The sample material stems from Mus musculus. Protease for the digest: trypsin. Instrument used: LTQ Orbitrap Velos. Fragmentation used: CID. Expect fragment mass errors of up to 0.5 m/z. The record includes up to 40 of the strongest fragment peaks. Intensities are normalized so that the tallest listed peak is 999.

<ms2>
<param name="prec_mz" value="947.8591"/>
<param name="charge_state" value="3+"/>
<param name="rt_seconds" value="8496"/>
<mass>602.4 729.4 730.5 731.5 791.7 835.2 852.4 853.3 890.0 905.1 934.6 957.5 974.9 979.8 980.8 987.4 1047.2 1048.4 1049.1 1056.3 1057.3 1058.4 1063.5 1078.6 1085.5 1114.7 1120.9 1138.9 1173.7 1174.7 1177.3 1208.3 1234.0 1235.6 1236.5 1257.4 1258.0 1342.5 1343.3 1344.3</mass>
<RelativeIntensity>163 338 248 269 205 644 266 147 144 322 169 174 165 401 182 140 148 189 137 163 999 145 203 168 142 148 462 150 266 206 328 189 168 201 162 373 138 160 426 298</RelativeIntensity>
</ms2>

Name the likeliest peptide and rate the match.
{"[TMT6plex]-VVWDLDRPLETDC[Nethylmaleimide]TLELLK[TMT6plex]": "very strong"}

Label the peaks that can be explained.
602.4 y3, 731.5 y4, 1173.7 y7, 1057.3 y15++, 1114.7 y16++, 1257.4 y18++, 729.4 b4, 957.5 b6, 835.2 b12++, 1056.3 b15++, 1120.9 b16++, 1177.3 b17++, 1234.0 b18++, 1047.2 b15-H2O++, 1174.7 y7 iso1

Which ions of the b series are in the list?
b4, b6, b12, b15, b16, b17 and b18.